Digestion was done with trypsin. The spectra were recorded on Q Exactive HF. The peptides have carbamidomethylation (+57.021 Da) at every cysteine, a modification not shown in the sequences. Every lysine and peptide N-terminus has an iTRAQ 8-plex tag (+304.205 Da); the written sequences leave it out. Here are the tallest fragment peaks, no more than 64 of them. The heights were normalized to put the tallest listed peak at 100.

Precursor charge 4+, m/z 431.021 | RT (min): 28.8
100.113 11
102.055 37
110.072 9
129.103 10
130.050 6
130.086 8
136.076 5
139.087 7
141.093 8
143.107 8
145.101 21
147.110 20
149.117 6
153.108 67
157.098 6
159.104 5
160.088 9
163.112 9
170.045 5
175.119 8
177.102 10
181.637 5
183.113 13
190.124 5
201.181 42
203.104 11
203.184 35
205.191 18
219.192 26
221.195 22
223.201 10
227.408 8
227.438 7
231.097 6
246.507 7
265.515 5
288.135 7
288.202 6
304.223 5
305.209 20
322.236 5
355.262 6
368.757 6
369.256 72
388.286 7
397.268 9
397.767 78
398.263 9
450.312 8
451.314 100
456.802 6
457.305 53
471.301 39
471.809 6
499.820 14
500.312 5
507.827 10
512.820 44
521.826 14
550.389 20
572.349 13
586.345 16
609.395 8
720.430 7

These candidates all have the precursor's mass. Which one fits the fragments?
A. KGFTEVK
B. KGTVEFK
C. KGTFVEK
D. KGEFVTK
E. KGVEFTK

Option A. Match counts for b and y ions: 7 for A, 3 for B, 4 for C, 3 for D and 3 for E.

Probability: 0.99
Peaks accounted for: 451.314 y1, 550.389 y2, 369.256 b1 2+, 397.767 b2 2+, 471.301 b3 2+, 521.826 b4 2+, 586.345 b5 2+, 512.820 b4-H2O 2+, 102.055 immonium E, 305.209 cleaved tag